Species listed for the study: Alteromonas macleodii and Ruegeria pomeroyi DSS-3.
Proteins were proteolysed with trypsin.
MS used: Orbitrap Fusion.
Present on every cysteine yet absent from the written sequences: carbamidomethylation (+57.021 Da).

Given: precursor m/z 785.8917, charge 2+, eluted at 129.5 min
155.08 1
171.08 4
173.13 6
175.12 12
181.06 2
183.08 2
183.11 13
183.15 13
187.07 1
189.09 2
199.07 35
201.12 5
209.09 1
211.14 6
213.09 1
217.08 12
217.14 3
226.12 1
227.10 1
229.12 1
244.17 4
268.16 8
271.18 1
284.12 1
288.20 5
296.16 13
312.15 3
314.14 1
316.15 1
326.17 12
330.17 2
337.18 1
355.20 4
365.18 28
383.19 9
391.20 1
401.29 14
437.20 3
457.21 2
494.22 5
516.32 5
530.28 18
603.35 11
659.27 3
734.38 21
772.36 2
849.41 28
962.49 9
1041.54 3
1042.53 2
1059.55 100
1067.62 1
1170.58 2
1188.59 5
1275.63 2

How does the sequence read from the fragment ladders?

The precursor appears at m/z 785.8917 with charge 2+; its neutral mass is 1569.769 Da.

y ladder from the C-terminus, baseline water + proton = 19.018:
y1 175.12: +156.10 = R
y2 288.20: +113.08 = L/I
y3 401.29: +113.09 = L/I
y4 516.32: +115.03 = D
y5 603.35: +87.03 = S
y6 734.38: +131.03 = M
y7 849.41: +115.03 = D
y8 962.49: +113.08 = L/I
y9 1059.55: +97.06 = P
y10 1188.59: +129.04 = E
Going from the last y ion to the whole peptide (MH+): 382.19 = a gap of unknown composition

b series | from N-terminus | start H+ (1.007):
b ion 183.08: +182.07 = a gap of unknown composition
b ion 296.16: +113.08 = L/I
b ion 383.19: +87.03 = S

Together the steps give [182.07]LSEPLDMSDLLR, with each open stretch written as its mass. L is written for L/I.

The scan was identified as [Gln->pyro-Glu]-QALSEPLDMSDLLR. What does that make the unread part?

182.07 = [Gln->pyro-Glu]-QA (calculated 182.069)
Whole peptide: calculated 1569.771 Da, measured 1569.769.

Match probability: 99%
Ions assigned: 1059.55 is y9, 199.07 is internal SE-H2O, 365.18 is b4-H2O, 849.41 is y7, 734.38 is y6, 530.28 is y9^2+, 401.29 is y3, 183.11 is internal LS-H2O, 296.16 is b3, 183.15 is internal PL-CO, 175.12 is y1, 217.08 is internal SE, 326.17 is internal PLD, 603.35 is y5, 962.49 is y8, 383.19 is b4, 268.16 is a3, 211.14 is internal PL, 173.13 is internal LS-CO, 201.12 is internal LS, 494.22 is b5-H2O, 1188.59 is y10, 516.32 is y4, 288.20 is y2, 355.20 is a4, 659.27 is internal PLDMSD, 312.15 is internal LSE-H2O, 1041.54 is y9-H2O, 330.17 is internal LSE, 1042.53 is y9-NH3, 189.09 is internal SE-CO, 457.21 is internal PLDM, 1170.58 is y10-H2O, 183.08 is b2, 155.08 is a2, 227.10 is internal EP, 314.14 is internal SEP, 316.15 is internal SDL, 229.12 is internal LD, 271.18 is y2-NH3, 209.09 is internal EP-H2O